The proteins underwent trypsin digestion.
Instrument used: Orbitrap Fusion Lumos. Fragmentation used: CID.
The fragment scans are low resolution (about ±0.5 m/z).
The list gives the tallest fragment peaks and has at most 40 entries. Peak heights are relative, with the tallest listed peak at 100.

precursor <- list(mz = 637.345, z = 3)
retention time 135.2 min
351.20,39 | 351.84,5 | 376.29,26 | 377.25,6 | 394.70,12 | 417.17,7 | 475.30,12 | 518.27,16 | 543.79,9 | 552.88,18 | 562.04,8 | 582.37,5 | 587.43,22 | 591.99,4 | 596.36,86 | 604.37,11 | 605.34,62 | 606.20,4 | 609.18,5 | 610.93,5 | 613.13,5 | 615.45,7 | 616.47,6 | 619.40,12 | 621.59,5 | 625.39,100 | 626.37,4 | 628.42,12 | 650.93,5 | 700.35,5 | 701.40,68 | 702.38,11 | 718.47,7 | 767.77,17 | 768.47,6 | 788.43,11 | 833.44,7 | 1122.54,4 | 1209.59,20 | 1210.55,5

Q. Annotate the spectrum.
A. 376.29 is y1+ +K[+229.1629] | 475.30 is y2+ +V | 604.37 is y3+ +E | 701.40 is y4+ +P | 351.20 is y4++ | 788.43 is y5+ +S | 394.70 is y5++ | 833.44 is b7+ | 518.27 is b9++ +DS | 1122.54 is b10+ +S | 562.04 is b10++ | 1209.59 is b11+ +S | 605.34 is b11++ | 718.47 is b13++ +PE | 767.77 is b14++ +V | 615.45 is y10-H2O++ | 650.93 is y11-H2O++ | 552.88 is b10-H2O++ | 377.25 is y1+ isotope | 1210.55 is b11+ isotope

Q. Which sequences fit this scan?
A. [+229.1629]-GTGFAGIDSSSPEVK[+229.1629] (99%)

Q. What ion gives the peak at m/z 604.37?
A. The signal at m/z 604.37 corresponds to y3+, namely the last 3 residues (EVK), charge 1+.

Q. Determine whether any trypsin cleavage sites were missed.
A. Missed sites: 0.